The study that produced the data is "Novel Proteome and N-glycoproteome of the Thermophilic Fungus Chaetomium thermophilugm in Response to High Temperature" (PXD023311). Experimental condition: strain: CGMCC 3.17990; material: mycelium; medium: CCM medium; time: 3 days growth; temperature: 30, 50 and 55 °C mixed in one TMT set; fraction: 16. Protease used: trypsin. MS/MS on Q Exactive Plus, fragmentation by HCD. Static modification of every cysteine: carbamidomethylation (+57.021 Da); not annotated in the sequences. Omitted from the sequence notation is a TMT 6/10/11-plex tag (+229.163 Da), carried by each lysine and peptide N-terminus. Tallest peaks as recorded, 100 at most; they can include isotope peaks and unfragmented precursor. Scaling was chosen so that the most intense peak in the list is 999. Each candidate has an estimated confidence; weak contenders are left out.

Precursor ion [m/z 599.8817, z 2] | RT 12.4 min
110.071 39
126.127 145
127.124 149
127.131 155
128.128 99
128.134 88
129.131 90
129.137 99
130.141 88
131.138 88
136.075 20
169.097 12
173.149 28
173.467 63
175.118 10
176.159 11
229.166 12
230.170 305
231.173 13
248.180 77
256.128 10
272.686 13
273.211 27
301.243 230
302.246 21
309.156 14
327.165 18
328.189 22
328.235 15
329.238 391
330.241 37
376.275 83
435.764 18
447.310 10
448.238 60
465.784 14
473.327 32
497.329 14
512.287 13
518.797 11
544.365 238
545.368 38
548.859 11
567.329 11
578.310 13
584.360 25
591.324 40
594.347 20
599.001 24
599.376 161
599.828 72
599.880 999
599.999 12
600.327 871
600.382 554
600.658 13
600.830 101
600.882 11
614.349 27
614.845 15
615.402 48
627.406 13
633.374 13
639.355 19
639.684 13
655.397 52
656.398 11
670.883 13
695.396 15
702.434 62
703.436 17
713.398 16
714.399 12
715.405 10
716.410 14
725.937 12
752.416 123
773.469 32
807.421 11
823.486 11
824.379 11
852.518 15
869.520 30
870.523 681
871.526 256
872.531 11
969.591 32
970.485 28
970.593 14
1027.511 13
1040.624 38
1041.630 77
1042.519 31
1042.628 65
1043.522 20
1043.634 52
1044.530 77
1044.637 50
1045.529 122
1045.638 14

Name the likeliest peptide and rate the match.
VPASAPAK, almost certain

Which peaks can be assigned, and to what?
y1 (376.275), y2 (447.310), y3 (544.365), y4 (615.402), y5 (702.434), y6 (773.469), y7 (870.523), y7 2+ (435.764), b1 (329.238), b3 (497.329), b4 (584.360), b5 (655.397), b7 (823.486), y7-H2O (852.518), a1 (301.243), p 2+ (599.880), internal-PA (169.097), internal-PAS (256.128), internal-PASA (327.165), intact tag (230.170), tag reporter (126.127), tag reporter (127.124), tag reporter (127.131), tag reporter (128.128), tag reporter (128.134), tag reporter (129.131), tag reporter (129.137), tag reporter (130.141), tag reporter (131.138), intact tag 13C (231.173), a1 13C (302.246), b1 13C (330.241), y3 13C (545.368), p 2+ 13C (600.382), p 2+ 13C2 (600.882), b5 13C (656.398), y5 13C (703.436), y7 13C (871.526), y7 13C2 (872.531)

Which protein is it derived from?
Uncharacterized protein (CTHT_0062310, G0SE39, Chaetomium thermophilum), residues 285 to 292.

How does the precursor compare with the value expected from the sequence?
The m/z should be 599.8816 in theory, so the error is +0.1 ppm.

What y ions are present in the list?
y1, y2, y3, y4, y5, y6 and y7.

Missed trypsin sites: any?
None.